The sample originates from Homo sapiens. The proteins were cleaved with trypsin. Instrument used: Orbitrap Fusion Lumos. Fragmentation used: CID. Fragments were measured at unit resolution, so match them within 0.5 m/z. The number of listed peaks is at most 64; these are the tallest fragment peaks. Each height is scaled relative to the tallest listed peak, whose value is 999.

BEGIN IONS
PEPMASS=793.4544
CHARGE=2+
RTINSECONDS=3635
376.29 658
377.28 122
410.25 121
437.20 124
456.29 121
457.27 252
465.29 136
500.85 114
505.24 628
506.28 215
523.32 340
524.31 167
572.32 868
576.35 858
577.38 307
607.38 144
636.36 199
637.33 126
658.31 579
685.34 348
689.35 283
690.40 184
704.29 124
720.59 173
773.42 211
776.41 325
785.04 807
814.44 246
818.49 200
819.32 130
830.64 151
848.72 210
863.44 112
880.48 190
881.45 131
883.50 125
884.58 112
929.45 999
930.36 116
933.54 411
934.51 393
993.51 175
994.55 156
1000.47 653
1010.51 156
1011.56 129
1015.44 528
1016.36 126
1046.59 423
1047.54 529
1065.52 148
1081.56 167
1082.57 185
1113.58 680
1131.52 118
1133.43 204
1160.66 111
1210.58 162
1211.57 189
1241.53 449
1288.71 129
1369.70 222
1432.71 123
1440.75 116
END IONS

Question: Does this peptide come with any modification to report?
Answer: Yes, modified as follows: a TMT 6/10/11-plex tag on K12.

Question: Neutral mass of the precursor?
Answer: Evaluating 2 × (m/z − 1.00728) gives 1584.894 Da.

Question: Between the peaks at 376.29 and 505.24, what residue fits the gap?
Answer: Measured gap 128.95 versus residue mass 129.04: a match to glutamate (E).

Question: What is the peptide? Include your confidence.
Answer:
- QAVQILDELAEK(+229.16) (99%)

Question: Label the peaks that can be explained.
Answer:
- 376.29: y1
- 505.24: y2
- 576.35: y3
- 689.35: y4
- 818.49: y5
- 933.54: y6
- 1046.59: y7
- 1010.51: b9
- 1081.56: b10
- 1210.58: b11
- 410.25: b4-17
- 523.32: b5-17
- 636.36: b6-17
- 880.48: b8-17
- 993.51: b9-17
- 377.28: y1 isotope
- 506.28: y2 isotope
- 577.38: y3 isotope
- 819.32: y5 isotope
- 881.45: b8-17 isotope

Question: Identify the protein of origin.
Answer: Endophilin-A2 (SH3GL1, Q99961), residues 228 to 239.